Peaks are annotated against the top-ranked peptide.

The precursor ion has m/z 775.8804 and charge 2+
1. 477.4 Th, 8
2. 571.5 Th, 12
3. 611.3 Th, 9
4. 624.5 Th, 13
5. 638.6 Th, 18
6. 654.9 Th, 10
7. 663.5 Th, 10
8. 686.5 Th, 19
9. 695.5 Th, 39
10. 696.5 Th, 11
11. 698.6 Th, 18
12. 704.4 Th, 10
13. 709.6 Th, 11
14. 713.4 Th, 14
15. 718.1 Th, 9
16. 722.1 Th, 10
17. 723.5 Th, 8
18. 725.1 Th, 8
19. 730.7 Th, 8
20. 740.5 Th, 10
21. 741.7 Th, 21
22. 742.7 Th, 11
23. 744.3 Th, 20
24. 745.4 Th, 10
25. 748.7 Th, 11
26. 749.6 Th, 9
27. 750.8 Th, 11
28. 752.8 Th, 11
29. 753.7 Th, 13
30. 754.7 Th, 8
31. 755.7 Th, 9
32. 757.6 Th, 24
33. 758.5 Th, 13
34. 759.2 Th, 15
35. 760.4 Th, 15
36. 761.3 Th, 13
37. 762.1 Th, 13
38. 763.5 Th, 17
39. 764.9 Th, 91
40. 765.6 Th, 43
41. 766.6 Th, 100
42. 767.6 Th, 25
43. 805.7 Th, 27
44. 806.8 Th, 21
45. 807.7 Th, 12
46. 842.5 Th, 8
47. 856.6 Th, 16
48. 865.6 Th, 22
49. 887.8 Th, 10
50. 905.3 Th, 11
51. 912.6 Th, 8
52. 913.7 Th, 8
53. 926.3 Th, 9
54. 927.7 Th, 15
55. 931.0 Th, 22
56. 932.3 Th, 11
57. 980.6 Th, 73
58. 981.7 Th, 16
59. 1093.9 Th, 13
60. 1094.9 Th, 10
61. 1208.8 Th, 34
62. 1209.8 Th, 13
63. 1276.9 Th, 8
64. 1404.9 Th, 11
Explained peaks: y(4) 477.4; y(5) 624.5; y(6) 695.5; y(7) 766.6; y(8) 865.6; y(9) 980.6; y(10) 1093.9; y(11) 1208.8; b(6) 571.5; b(7) 686.5; b(9) 856.6; b(10) 927.7; b(13) 1276.9; b(14) 1404.9; y(6)+i 696.5; y(7)+i 767.6; y(9)+i 981.7; y(10)+i 1094.9; y(11)+i 1209.8
Interpretation: VSGVDIDVAAM[Oxidation]MAQK (75%); alternatively VSGVDIDVAAMM[Oxidation]AQK (20%)
The fragments leave the site open.
Measured neutral mass: 1549.746 Da

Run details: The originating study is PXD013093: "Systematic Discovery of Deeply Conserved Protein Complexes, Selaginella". Sample from Selaginella moellendorffii. Cleaved with trypsin. MS/MS acquired on Orbitrap Fusion Lumos. Fragment m/z values are accurate only to about 0.5.